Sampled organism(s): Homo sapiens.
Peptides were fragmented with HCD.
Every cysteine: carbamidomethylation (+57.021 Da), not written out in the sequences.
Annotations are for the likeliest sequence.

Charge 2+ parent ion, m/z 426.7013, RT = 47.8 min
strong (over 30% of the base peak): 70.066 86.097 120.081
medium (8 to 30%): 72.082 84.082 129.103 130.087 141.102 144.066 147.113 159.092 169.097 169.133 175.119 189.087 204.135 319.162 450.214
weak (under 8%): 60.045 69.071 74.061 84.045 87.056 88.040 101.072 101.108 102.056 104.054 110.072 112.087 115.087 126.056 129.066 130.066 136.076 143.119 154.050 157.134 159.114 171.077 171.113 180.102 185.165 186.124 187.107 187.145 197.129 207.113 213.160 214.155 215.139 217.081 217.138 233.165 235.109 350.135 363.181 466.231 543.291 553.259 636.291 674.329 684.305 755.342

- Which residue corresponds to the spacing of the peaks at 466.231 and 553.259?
  The residue matching the gap of 87.028 is serine (S), residue mass 87.032.

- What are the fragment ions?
  147.113: y1 +K
204.135: y2 +G
319.162: y3 +D
466.231: y4 +F
553.259: y5 +S
684.305: y6 +M
755.342: y7 +A
169.097: b2 +PA
129.103: y1-H2O
130.087: y1-NH3
186.124: y2-H2O
187.107: y2-NH3
141.102: a2
207.113: internal-SF-CO
235.109: internal-SF
350.135: internal-SFD
60.045: imm S
70.066: imm P
84.082: imm K-NH3
88.040: imm D
101.108: imm K
104.054: imm M
120.081: imm F

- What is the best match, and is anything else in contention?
  #1 PAMSFDGK (0.99)